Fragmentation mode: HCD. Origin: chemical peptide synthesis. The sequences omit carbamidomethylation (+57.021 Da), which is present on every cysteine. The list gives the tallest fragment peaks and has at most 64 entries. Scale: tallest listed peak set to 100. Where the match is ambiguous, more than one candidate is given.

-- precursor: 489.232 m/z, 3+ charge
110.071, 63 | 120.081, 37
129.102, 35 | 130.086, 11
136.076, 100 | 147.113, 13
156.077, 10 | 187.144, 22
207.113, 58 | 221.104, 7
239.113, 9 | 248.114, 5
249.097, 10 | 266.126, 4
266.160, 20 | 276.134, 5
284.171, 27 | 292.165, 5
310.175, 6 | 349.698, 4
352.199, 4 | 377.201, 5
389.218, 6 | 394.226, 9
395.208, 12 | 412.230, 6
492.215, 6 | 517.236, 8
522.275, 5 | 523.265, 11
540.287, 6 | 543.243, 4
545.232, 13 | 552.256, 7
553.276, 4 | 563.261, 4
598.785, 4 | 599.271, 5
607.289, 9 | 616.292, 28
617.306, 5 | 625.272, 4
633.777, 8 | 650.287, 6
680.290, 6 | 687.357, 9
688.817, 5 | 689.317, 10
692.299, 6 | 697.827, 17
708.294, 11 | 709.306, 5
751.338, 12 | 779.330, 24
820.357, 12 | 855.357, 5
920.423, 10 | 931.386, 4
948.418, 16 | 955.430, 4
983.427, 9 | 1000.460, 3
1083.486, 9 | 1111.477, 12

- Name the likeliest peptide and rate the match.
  {"AYGRDSEFQQHK": "99%"}

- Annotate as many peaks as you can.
  110.071 → imm(H)
120.081 → imm(F)
129.102 → y1-H2O
130.086 → y1-NH3
136.076 → imm(Y)
147.113 → y1
207.113 → a2
266.126 → internal-QH
266.160 → y2-H2O
276.134 → internal-FQ
284.171 → y2
395.208 → y3-NH3
412.230 → y3
522.275 → y4-H2O
523.265 → y4-NH3
540.287 → y4
563.261 → b5
607.289 → y10-H2O²⁺
616.292 → y10²⁺
650.287 → b6
687.357 → y5
688.817 → y11-H2O²⁺
689.317 → y11-NH3²⁺
697.827 → y11²⁺
751.338 → a7
779.330 → b7

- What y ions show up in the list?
  y1, y2, y3, y4, y5, y10 and y11.